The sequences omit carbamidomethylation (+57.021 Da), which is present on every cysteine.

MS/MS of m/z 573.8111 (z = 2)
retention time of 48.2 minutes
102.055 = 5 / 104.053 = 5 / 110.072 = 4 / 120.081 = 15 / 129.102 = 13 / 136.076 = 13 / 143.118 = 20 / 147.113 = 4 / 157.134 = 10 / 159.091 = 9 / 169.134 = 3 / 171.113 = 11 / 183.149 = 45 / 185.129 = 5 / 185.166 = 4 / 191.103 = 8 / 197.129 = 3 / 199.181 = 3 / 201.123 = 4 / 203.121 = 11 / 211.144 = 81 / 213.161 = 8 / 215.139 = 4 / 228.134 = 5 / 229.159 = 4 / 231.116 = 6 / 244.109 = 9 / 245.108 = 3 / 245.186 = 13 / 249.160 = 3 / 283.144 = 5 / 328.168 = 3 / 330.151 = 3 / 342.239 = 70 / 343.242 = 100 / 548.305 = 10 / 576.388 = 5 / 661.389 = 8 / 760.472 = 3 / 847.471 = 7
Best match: GLEWLSNSLK, probability 85%
Modifications: none
Chemical formula: C52H83N13O16
Monoisotopic mass: 1145.6081 Da
Error: -0.4 ppm
Explained intensity: 16%
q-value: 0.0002
Protein: ADP-ribosylation factor 1 (ARF1, P11076)
Location: 169-178
Protein's organism: Saccharomyces cerevisiae
Termini: one end was not made by the enzyme
Stretches of unproven order: G1-L2, S6-L9
Ion assignments:
102.055 = 5 immonium E / 104.053 = 5 ? / 110.072 = 4 ? / 120.081 = 15 ? / 129.102 = 13 y1-H2O+ / 136.076 = 13 ? / 143.118 = 20 a2+ / 147.113 = 4 y1+ / 157.134 = 10 ? / 159.091 = 9 immonium W / 169.134 = 3 ? / 171.113 = 11 b2+ / 183.149 = 45 ? / 185.129 = 5 ? / 185.166 = 4 ? / 191.103 = 8 ? / 197.129 = 3 ? / 199.181 = 3 ? / 201.123 = 4 ? / 203.121 = 11 ? / 211.144 = 81 ? / 213.161 = 8 ? / 215.139 = 4 ? / 228.134 = 5 ? / 229.159 = 4 ? / 231.116 = 6 ? / 244.109 = 9 ? / 245.108 = 3 ? / 245.186 = 13 ? / 249.160 = 3 ? / 283.144 = 5 ? / 328.168 = 3 ? / 330.151 = 3 ? / 342.239 = 70 ? / 343.242 = 100 ? / 548.305 = 10 y5+ / 576.388 = 5 ? / 661.389 = 8 y6+ / 760.472 = 3 ? / 847.471 = 7 y7+

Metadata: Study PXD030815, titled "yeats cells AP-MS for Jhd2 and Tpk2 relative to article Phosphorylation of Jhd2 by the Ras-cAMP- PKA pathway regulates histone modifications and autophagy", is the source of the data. Sample from Saccharomyces cerevisiae. Conditions of this sample: material: affinity-purified protein complexes from cell lysate; medium: YPD rich medium; time: grown to OD600 1.0; extract: anti-FLAG or IgG bead affinity purification, on-bead trypsin digest. The proteins underwent trypsin digestion. Fragmentation was carried out by HCD, with Q Exactive HF as the instrument.